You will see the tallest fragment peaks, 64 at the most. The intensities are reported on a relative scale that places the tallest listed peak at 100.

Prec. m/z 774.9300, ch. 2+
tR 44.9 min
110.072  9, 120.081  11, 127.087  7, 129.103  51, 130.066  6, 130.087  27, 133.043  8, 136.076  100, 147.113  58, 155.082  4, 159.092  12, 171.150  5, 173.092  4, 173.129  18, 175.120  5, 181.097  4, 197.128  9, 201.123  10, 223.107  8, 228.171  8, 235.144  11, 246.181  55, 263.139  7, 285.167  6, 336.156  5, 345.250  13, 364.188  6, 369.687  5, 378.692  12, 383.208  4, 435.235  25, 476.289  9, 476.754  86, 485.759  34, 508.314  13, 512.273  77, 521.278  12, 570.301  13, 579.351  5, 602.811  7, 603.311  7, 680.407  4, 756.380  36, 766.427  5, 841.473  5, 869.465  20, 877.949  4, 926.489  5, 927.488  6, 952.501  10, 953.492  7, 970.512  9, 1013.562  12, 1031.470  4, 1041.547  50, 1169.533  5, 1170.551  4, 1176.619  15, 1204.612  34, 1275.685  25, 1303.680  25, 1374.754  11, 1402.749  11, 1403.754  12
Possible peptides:
  [+57.0215]-RAPSTWLTAYVVK: tentative, 45%
  other: tentative, 55%
Precursor neutral mass: 1547.845 Da
Labelled peaks: y1-H2O (129.103) | y1-NH3 (130.087) | imm Y (136.076) | y1 (147.113) | internal TA-H2O (155.082) | imm W (159.092) | internal TA (173.092) | y2-H2O (228.171) | internal YV-CO (235.144) | y2 (246.181) | internal YV (263.139) | b2 (285.167) | internal TAY (336.156) | y3 (345.250) | b6-H2O++ (369.687) | b6++ (378.692) | b7++ (435.235) | b8-H2O++ (476.754) | b8++ (485.759) | y4 (508.314) | b9-H2O++ (512.273) | b9++ (521.278) | b5 (570.301) | y5 (579.351) | b10++ (602.811) | b10++ isotope (603.311) | b6 (756.380) | a7 (841.473) | b7 (869.465) | b8-H2O (952.501) | b8-NH3 (953.492) | b8 (970.512) | b9 (1041.547) | a10 (1176.619) | b10 (1204.612) | a11 (1275.685) | b11 (1303.680) | a12 (1374.754) | b12 (1402.749) | b12 isotope (1403.754)

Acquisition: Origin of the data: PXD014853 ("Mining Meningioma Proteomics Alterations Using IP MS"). Sample organism: Homo sapiens. Experimental condition: material: brain tumor tissue lysate; treatment: immunoprecipitation with anti-ANXA2 antibody; extract: ANXA2 immunoprecipitate, SDS-PAGE separated. The peptides come from proteins digested with trypsin. Acquisition details: instrument Q Exactive, fragmentation HCD.